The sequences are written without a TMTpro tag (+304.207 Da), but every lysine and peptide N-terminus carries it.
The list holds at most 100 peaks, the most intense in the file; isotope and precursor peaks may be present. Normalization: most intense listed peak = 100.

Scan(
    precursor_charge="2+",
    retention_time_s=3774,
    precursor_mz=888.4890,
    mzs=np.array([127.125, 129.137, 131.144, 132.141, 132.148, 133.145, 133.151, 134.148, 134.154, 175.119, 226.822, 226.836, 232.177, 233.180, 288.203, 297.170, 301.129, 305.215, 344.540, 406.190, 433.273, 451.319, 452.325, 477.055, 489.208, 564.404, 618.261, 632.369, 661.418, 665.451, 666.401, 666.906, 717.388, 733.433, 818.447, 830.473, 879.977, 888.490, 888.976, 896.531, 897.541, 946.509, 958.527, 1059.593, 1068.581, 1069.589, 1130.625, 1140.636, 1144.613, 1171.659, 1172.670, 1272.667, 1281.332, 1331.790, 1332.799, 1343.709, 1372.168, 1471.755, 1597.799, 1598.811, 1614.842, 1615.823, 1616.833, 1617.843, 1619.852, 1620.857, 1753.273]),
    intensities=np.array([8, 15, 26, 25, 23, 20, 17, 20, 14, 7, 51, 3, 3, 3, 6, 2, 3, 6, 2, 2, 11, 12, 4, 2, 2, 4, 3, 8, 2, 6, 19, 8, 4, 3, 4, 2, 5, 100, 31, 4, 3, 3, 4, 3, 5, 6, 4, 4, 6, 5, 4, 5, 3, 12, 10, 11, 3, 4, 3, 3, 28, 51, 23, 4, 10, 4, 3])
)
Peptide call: QAQWQLAQTEIR (confidence 99%)
Formula: C72[13C]7H127N21[15N]2O23 | Share of listed intensity explained: 50% | Backbone bonds with an ion: 9 of 11 | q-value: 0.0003 | Precursor neutral mass: 1774.963 Da | Stretches of unproven order: Q8-E10
Peak assignments:
888.490	precursor++
131.144	reporter ion
132.141	reporter ion
132.148	reporter ion
134.148	reporter ion
133.145	reporter ion
133.151	reporter ion
129.137	reporter ion
134.154	reporter ion
1343.709	y11+
433.273	b1+
632.369	b3+
127.125	reporter ion
175.119	y1+
288.203	y2+
1144.613	y9+
305.215	intact tag
1272.667	y10+
879.977	precursor-NH3++
958.527	y8+
717.388	y6+
818.447	b4+
1130.625	b7+
1471.755	b10-NH3+
946.509	b5+
1059.593	b6+
830.473	y7+

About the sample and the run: Proteolysis was carried out with trypsin. Data acquired on Orbitrap Fusion Lumos.